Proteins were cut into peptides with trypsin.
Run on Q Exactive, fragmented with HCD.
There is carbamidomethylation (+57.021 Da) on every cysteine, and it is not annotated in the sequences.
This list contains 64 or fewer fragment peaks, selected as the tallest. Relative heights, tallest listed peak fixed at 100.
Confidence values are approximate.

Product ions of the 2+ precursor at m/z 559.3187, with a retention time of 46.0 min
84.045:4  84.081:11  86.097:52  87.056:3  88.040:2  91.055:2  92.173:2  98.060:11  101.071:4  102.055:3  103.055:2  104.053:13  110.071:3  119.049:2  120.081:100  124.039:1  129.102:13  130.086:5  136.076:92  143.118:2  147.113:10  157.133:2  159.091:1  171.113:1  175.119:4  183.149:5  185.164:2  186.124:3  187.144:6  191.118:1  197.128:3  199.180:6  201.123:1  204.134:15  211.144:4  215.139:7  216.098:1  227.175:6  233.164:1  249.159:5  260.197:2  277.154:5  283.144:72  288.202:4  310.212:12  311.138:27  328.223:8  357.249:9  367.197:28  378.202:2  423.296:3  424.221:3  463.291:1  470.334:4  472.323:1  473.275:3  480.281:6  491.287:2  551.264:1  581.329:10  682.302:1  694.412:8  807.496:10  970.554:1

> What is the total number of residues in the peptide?
Length: 9 residues.

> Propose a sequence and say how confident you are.
FYLLTIYGK
Match confidence: very high

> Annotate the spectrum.
imm F	120.081
imm Y	136.076
a2	283.144
imm L/I	86.097
y3	367.197
b2	311.138
y2	204.134
y1-H2O	129.102
int LLT-H2O	310.212
imm K-NH3	84.081
y7	807.496
y5	581.329
y1	147.113
y6	694.412
int LLT	328.223
int LT	215.139
int LL-CO	199.180
int LL	227.175
int LT-CO	187.144
y4	480.281
int YL-CO	249.159
y1-NH3	130.086
int YL	277.154
b3	424.221
int LT-H2O	197.128
int YLLT	491.287
int TIY	378.202
y8	970.554
Probable co-eluting peptide: KGM(ox)FAMMNYLLPLK/3 at m/z 558.29, with b2 186.124, y2 260.197, y3 357.249, y4 470.334, b5 551.264, b6 682.302